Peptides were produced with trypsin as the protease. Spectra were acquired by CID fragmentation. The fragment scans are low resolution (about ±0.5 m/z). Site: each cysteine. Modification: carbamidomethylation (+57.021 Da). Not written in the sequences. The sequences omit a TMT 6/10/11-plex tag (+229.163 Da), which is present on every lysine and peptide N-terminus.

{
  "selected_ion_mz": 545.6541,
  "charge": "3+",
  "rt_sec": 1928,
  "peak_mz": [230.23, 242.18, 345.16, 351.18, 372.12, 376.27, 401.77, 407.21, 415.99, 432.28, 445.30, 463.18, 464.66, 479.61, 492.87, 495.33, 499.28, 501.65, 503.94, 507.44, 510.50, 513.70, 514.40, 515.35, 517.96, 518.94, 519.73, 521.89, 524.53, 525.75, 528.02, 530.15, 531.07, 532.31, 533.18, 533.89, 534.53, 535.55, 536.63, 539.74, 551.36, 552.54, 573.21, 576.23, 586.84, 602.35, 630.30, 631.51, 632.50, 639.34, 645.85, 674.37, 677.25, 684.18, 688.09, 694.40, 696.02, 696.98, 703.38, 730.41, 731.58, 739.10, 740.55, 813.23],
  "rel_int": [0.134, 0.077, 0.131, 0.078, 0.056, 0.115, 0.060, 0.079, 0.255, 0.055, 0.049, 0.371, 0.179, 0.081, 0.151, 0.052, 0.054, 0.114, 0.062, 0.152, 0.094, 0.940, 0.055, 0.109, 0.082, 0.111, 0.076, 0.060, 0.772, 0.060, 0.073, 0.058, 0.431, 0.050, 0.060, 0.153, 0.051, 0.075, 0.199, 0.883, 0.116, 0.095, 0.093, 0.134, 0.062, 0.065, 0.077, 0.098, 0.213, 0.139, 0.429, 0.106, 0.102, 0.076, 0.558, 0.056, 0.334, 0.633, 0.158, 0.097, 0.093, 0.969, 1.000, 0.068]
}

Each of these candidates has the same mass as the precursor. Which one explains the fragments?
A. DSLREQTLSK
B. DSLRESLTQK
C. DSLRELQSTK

A; DSLREQTLSK.

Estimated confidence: 99%
Fragment ions:
  376.27 y1+
  463.18 y2+
  576.23 y3+
  677.25 y4+
  602.35 y8++
  645.85 y9++
  345.16 b1+
  432.28 b2+
  351.18 b4++
  415.99 b5++
  479.61 b6++
  586.84 b8++
  630.30 b9++
  445.30 y2-H2O+
  539.74 parent-H2O+++